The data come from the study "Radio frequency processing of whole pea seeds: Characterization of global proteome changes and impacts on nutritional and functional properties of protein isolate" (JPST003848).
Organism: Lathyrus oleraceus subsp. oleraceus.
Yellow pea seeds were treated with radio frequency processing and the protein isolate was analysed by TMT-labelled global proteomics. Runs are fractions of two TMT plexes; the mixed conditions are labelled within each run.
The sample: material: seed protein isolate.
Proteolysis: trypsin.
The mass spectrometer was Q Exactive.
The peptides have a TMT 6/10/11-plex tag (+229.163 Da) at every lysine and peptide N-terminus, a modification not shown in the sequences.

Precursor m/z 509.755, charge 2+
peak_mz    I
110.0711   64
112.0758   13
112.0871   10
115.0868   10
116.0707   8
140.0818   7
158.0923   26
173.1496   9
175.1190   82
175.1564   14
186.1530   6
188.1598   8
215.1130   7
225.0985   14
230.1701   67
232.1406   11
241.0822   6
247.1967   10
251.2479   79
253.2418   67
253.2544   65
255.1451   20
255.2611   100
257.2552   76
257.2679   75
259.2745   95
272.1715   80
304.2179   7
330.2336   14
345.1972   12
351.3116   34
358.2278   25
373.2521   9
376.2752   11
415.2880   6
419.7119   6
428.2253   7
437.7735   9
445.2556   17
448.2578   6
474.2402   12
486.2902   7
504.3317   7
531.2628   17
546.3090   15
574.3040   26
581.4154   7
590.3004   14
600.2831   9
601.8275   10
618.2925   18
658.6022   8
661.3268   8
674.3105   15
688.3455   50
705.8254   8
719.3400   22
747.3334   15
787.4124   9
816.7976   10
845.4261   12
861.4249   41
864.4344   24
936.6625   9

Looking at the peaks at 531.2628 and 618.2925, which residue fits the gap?
The peaks are 87.0297 apart, matching serine (S) with residue mass 87.0320.

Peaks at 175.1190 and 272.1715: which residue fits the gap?
Taking the difference yields 97.0525, in agreement with proline (P), residue mass 97.0528.

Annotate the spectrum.
175.1190 y1, 272.1715 y2, 674.3105 y6, 345.1972 b1, 474.2402 b2, 531.2628 b3, 618.2925 b4, 747.3334 b5, 158.0923 y1-NH3, 255.1451 y2-NH3, 600.2831 b4-H2O, 590.3004 a4, 719.3400 a5, 112.0871 immonium R-NH3, 230.1701 whole tag

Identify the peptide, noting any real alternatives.
DEGSEPR
Confidence: near certain

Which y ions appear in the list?
y1, y2 and y6.

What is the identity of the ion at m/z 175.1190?
You are looking at y1 at m/z 175.1190, which corresponds to the last residue (R), charge 1+.